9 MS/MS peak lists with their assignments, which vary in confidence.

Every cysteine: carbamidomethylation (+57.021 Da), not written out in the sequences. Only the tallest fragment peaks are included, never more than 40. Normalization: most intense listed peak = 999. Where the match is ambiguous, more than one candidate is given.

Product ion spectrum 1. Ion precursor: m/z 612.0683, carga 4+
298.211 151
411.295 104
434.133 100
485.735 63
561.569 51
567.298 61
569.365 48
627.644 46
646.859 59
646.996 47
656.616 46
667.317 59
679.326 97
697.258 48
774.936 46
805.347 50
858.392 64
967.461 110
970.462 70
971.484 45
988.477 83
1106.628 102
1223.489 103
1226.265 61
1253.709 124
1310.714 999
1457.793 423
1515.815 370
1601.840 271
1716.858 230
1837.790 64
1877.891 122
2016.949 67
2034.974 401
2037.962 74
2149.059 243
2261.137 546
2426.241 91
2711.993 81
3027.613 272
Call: AILITGCDSGFGFSLAK(hib)HLHSK
Probability correct: 85%
Marked peaks: {"y11": 1310.714, "y20": 2261.137, "y12": 1457.793, "y18": 2034.974, "y14": 1601.840, "y15": 1716.858, "b3": 298.211, "y10": 1253.709, "y17++": 967.461, "b4": 411.295, "y9": 1106.628, "int TGCD": 434.133, "b10": 988.477, "b10-H2O": 970.462, "y18-H2O": 2016.949, "y11-H2O++": 646.859, "b6": 569.365}

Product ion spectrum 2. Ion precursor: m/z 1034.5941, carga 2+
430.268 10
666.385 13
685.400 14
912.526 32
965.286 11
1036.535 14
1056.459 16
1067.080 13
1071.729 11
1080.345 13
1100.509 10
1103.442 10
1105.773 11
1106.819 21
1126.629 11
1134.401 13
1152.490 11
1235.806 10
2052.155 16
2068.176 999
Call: LPLQDVYK(hib)IGGIGTVPVGR
Probability correct: 40%
Marked peaks: {"precursor": 2068.176, "y10": 912.526, "y7": 685.400, "b6": 666.385}

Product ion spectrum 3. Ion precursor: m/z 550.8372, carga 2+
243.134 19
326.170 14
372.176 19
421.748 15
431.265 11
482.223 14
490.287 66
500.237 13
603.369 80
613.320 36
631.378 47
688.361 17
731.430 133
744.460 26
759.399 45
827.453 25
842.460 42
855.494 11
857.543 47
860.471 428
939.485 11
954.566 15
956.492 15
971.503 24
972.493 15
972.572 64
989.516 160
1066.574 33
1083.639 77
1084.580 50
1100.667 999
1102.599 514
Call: KDLLK(lac)ANVK
Probability correct: 40%
Marked peaks: {"precursor": 1100.667, "y8": 972.572, "y7": 857.543, "y5": 631.378, "y6": 744.460, "b8": 954.566, "b7": 855.494, "y4": 431.265}

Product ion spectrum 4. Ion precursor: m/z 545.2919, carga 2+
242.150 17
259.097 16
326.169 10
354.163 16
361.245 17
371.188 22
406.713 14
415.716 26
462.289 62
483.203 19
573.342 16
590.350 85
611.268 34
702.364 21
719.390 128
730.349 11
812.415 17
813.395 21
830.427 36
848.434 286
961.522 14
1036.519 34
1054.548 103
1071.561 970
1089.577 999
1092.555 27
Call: QIEEQTK(hib)K
Probability correct: 90%
Marked peaks: {"precursor": 1089.577, "y6": 848.434, "y5": 719.390, "y4": 590.350, "y3": 462.289, "y6-H2O": 830.427, "b5-NH3": 611.268, "y6-H2O++": 415.716, "b3": 371.188, "y5-NH3": 702.364, "b4-NH3": 483.203, "b2": 242.150, "y2": 361.245, "b3-NH3": 354.163, "y7": 961.522}

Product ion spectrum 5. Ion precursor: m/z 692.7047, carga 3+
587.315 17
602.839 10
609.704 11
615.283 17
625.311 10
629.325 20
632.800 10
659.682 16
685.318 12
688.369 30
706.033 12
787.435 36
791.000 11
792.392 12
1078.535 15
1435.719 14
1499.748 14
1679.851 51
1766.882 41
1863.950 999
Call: VIPSPFK(lac)YADVVTTTTHK
Probability correct: 40%
Marked peaks: {"y16": 1863.950, "y14": 1679.851, "y15": 1766.882, "y7": 787.435, "y6": 688.369, "y5": 587.315, "y17+++": 659.682, "y12": 1435.719, "int PSPFK(lac)Y": 792.392}

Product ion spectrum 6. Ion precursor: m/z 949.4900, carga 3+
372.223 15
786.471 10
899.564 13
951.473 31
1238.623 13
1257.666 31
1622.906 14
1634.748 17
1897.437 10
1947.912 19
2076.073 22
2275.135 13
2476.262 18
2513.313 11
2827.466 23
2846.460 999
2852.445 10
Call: GSTSPDLLMHQGPPDTAEIIK(hib)SLPQK
Probability correct: 40%
Marked peaks: {"precursor": 2846.460, "y22++": 1257.666, "y18": 2076.073, "b19": 1947.912, "b16": 1634.748, "y3": 372.223, "y14": 1622.906, "b21": 2275.135, "y7": 899.564, "y6": 786.471}

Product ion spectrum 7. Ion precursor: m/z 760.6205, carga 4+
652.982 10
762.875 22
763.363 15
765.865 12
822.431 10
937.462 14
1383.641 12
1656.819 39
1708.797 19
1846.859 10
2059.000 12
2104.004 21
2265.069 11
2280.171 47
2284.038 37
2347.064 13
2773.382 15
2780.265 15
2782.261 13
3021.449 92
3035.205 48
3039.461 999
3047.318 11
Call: HEVLK(hib)EN(deam)GVTHPIDYHTTDYVDEIK
Probability correct: 40%
Marked peaks: {"precursor": 3039.461, "b14": 1656.819, "y14": 1708.797, "b23": 2780.265, "b7": 937.462, "y20": 2347.064, "y11": 1383.641, "b6": 822.431, "b16+++": 652.982}

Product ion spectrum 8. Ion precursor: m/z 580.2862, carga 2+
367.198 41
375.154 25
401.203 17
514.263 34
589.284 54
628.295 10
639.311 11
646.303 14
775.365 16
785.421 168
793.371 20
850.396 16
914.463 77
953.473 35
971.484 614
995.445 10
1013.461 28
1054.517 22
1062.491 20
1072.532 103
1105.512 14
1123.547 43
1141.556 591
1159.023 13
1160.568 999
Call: STGEK(hib)GFGYK
Probability correct: 90%
Marked peaks: {"y8": 971.484, "y6": 785.421, "y9": 1072.532, "y7": 914.463, "b5": 589.284, "y3": 367.198, "y8-H2O": 953.473, "y4": 514.263, "b9": 1013.461, "b4": 375.154, "y9-H2O": 1054.517, "b7": 793.371, "int GEK(hib)": 401.203, "b7-H2O": 775.365, "b8": 850.396, "b6": 646.303, "b9-H2O": 995.445, "b6-H2O": 628.295}

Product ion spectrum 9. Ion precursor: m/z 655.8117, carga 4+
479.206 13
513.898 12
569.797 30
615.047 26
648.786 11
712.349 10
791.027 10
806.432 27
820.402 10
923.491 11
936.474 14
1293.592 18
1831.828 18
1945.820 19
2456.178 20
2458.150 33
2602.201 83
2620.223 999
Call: YPIEHGIITNWDDMEK(hib)IWHH
Probability correct: 40%
Marked peaks: {"precursor": 2620.223, "b10++": 569.797, "y5": 806.432, "y19++++": 615.047, "y3": 479.206, "y9++": 648.786, "b8": 923.491}

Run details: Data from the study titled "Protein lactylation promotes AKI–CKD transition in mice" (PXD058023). Species of origin: Mus musculus. The sample was digested using trypsin. For these measurements the instrument was timsTOF Pro. Processing: isotope clusters collapsed and converted to charge 1; other peaks left as measured.